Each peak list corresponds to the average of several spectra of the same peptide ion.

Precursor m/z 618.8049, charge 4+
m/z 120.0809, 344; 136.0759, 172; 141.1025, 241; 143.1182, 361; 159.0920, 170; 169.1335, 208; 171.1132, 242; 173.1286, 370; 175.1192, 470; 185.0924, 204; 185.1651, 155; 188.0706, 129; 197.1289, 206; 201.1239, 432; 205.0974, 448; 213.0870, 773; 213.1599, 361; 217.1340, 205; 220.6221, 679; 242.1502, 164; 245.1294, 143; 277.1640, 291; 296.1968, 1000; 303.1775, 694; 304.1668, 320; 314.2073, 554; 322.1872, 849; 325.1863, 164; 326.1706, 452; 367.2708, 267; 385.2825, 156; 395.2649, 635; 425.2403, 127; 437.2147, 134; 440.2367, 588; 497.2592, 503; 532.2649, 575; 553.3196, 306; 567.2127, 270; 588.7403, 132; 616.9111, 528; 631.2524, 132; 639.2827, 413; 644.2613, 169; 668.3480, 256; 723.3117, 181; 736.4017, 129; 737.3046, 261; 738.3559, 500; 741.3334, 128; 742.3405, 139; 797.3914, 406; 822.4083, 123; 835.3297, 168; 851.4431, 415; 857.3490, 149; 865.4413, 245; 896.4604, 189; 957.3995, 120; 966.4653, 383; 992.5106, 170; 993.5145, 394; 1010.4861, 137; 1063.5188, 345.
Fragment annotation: imm(F) (120.08), a2 (173.13), y1 (175.12), b2 (201.12), y4(2+) (220.62), y5(2+) (277.16), y3 (303.18), internal PVE (326.17), y4 (440.24), y9(2+) (497.26), y5 (553.32), y6 (668.35), y7 (797.39), y8 (896.46), y9 (993.51)
Potential peptides: {"LSPFFDEM[Oxidation]RATPAPVEDIHGAR": "85%"}
Formula: C109H166N30O34S
Matched intensity: 31%

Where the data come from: Sample origin: Escherichia coli. Fragmented by HCD.